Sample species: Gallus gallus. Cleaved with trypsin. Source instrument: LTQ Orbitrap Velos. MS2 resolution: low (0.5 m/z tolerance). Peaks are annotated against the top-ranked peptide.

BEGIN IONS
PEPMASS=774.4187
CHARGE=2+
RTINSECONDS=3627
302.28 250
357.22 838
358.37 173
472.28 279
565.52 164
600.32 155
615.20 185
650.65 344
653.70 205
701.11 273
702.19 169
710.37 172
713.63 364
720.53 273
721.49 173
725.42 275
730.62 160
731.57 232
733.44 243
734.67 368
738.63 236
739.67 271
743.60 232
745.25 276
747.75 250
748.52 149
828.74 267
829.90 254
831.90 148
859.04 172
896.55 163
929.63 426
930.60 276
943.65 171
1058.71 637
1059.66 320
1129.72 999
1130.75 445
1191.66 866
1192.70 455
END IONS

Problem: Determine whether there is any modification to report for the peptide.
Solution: Negative.

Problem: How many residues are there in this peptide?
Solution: 14 residues long.

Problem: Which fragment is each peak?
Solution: y3 +PLK = 357.22; y5 +KD = 600.32; y6 +L = 713.63; y7 +D = 828.74; y8 +T = 929.63; y9 +E = 1058.71; y10 +A = 1129.72; y10^2 = 565.52; y11^2 +V = 615.20; y12^2 +A = 650.65; y13^2 +T = 701.11; b7 = 720.53; b11 = 1191.66; b3-H2O = 302.28; y4 or b5-H2O = 472.28; y3 13C = 358.37; y9 13C = 1059.66; y10 13C = 1130.75; b11 13C = 1192.70

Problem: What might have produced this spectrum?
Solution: FTAVAETDLKDPLK
Match confidence: 99%

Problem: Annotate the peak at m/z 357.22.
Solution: Ion: y3. m/z: 357.22. Corresponds to the last 3 residues (PLK), charge 1+.

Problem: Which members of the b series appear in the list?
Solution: b7 and b11.

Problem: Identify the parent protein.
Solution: Serpin family E member 2 (SERPINE2, A0A8V1ACC3), residues 357 to 370.

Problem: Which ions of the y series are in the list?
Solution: y3, y5, y6, y7, y8, y9, y10, y11, y12 and y13.